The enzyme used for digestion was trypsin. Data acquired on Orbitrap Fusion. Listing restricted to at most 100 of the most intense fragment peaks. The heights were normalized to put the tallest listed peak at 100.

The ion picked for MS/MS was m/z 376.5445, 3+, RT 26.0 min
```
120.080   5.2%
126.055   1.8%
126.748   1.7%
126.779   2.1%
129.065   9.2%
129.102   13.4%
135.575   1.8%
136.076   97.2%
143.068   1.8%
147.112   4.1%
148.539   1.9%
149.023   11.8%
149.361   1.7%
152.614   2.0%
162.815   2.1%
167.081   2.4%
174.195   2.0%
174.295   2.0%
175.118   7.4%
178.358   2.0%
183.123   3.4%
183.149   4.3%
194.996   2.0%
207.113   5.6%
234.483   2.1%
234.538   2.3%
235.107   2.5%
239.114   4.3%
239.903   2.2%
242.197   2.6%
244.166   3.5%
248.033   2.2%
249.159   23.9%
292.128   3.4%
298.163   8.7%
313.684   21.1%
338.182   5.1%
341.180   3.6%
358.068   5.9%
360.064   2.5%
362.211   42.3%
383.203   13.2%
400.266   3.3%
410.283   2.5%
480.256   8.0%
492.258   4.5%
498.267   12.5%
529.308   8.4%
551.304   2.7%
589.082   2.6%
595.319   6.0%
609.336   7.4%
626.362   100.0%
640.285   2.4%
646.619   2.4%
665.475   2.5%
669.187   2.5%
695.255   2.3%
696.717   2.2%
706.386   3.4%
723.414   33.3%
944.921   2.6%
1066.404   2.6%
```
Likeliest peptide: GAYLPPERPK (prob. 99%)
Mods: none
Mass error: -1.6 ppm
Measured neutral mass: 1126.612 Da
Assignments: 129.065 (b2), 129.102 (y1-H2O), 136.076 (imm. Y), 147.112 (y1), 207.113 (int AY-CO), 235.107 (int AY), 244.166 (y2), 292.128 (b3), 313.684 (y5^2), 362.211 (y6^2), 383.203 (int PER), 400.266 (y3), 480.256 (int PPER), 529.308 (y4), 609.336 (y5-NH3), 626.362 (y5), 706.386 (y6-NH3), 723.414 (y6)